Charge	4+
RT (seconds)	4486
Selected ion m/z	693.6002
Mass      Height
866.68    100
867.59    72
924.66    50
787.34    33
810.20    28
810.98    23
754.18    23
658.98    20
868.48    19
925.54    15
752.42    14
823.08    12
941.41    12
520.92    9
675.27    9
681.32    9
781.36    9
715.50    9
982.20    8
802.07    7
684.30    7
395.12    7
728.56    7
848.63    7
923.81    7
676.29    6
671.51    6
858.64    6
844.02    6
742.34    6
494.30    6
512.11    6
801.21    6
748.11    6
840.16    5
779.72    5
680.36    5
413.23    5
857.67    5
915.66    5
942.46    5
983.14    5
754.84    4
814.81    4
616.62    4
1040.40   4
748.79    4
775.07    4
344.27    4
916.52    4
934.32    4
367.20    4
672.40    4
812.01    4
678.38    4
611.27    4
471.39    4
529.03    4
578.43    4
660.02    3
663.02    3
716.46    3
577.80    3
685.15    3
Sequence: EIGIVGGSNNVSSQIENQLADIDKDR
Conf.: 90%
Alternative assignments: none in contention
Formula: C114H191N35O45 | Theoretical neutral mass: 2770.3733 Da | Precursor error: -0.6 ppm | Share of listed intensity explained: 34% | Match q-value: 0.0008 | Protein match: Cell wall binding protein cwp2 (cwp2, Q183M5) | Organism: Clostridioides difficile | Precursor neutral mass: 2770.372 Da | Order not shown by the fragments: E1-I4, G6-N10, S13-Q14, E16-R26
Fragment assignments: 413.23 -> b4, 494.30 -> b5-H2O, 520.92 -> b11++, 658.98 -> y11++, 715.50 -> y12++, 754.18 -> y21+++, 787.34 -> y22+++, 823.08 -> y14++, 866.68 -> y15++, 941.41 -> b10, 942.46 -> b10 isotope, 1040.40 -> b11

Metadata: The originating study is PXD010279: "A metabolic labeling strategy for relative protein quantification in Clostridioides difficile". The sample was prepared from Clostridioides difficile 630. Sample details: strain: 630Δerm; material: cells; extract: cytosolic protein fraction; medium: brain heart infusion (BHI) complex medium; time: early stationary phase; internal standard: 15N-labelled cells grown on 15N-CDCM. Digestion was done with trypsin. Note that the data were acquired on LTQ Orbitrap Velos with CID fragmentation. Fragment masses are of low resolution, good to about 0.5 m/z.